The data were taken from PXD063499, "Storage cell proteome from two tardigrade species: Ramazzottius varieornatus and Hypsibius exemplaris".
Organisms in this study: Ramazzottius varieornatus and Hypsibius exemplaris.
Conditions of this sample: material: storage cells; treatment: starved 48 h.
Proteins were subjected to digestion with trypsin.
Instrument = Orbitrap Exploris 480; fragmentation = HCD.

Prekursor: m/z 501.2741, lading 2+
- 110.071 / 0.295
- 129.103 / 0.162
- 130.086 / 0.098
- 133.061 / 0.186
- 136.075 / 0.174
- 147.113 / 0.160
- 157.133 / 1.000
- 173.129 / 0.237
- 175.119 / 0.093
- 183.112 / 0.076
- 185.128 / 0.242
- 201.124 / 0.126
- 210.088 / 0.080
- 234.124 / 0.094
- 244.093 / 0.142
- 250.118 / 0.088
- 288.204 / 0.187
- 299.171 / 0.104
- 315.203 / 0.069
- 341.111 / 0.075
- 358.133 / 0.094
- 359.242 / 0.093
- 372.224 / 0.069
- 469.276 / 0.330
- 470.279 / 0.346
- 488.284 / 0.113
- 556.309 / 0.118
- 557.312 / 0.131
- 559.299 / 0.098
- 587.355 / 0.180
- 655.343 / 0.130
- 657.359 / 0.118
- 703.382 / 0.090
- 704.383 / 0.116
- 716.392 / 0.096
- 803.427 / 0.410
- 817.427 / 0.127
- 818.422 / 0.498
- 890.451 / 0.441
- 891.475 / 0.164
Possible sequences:
1) AINFSPGPAK, secure, 99%
Precursor error: -0.5 ppm
Explained intensity: 36%
Bonds covered: 7 of 9
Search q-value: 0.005
Source protein: Phosphoserine aminotransferase (RvY_02228-1, A0A1D1UTL1)
Residues: 23-32
Taxon: Ramazzottius varieornatus
Matched peaks:
y1	147.11
y3	315.20
y4	372.22
y5	469.28
y6	556.31
y7	703.38
y8	817.43
b2	185.13
b3	299.17
y1-H2O	129.10
y1-NH3	130.09
y2-NH3	201.12
a2	157.13